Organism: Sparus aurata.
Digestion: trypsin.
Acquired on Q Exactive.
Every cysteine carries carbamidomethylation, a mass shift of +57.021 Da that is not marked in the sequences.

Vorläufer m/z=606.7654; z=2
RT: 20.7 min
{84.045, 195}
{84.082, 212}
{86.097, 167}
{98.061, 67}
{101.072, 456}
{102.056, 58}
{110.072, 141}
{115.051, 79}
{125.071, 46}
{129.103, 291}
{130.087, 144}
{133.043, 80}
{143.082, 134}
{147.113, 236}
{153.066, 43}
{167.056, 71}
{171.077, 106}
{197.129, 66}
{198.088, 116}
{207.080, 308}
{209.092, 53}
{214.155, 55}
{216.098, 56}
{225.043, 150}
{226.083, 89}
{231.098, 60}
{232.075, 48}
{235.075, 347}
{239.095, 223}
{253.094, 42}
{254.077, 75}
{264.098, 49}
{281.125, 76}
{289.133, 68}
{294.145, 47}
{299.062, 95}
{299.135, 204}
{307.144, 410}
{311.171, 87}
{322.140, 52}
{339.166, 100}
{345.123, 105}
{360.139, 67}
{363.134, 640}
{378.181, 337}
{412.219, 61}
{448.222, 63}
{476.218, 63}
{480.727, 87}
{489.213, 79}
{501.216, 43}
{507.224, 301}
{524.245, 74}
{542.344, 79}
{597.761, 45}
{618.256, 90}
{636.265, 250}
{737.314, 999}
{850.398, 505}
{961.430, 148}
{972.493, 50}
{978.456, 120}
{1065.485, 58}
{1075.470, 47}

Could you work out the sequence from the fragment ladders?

In neutral form, the 2+ precursor at m/z 606.7654 has a mass of 1211.516 Da.

Start at 19.018 (water plus a proton) and follow the y series from the C-terminus:
y1 147.113: +128.095 = K
y2 307.144: +160.031 = C(+57.02)
y3 378.181: +71.037 = A
y4 507.224: +129.043 = E
y5 636.265: +129.041 = E
y6 737.314: +101.049 = T
y7 850.398: +113.084 = L/I
y8 978.456: +128.058 = Q
y9 1065.485: +87.029 = S
Remaining mass between the last y ion and MH+: 147.04 = M(+15.99)

b series, read from the N-terminus, starting from a proton (1.007):
b2 235.075: +234.068 = a gap, perhaps M(+15.99) + S
b3 363.134: +128.059 = Q
b4 476.218: +113.084 = L/I

The sequence assigned to this spectrum is M(+15.99)SQITEEACK, and its computed mass is 1211.516 Da. These steps cannot tell L from I.

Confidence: 99%
Annotation: {"y_1": 147.113, "y_2": 307.144, "y_3": 378.181, "y_4": 507.224, "y_5": 636.265, "y_6": 737.314, "y_7": 850.398, "y_8": 978.456, "y_9": 1065.485, "b_2": 235.075, "b_3": 363.134, "b_4": 476.218, "y_1-18": 129.103, "y_1-17": 130.087, "y_2-18": 289.133, "y_4-18": 489.213, "y_5-18": 618.256, "y_8-17": 961.430, "y_8-18(2+)": 480.727, "y_9-18(2+)": 524.245, "b_2-64": 171.077, "b_3-64": 299.135, "b_3-18": 345.123, "b_4-64": 412.219, "a_2": 207.080, "a_4": 448.222, "parent-18(2+)": 597.761, "internal-SQ-18": 198.088, "internal-SQ": 216.098, "internal-TE": 231.098, "internal-AC": 232.075, "internal-TEE": 360.139, "E-18 immonium": 84.045, "K-17 immonium": 84.082, "L/I immonium": 86.097, "Q immonium": 101.072, "E immonium": 102.056, "C(cam) immonium": 133.043}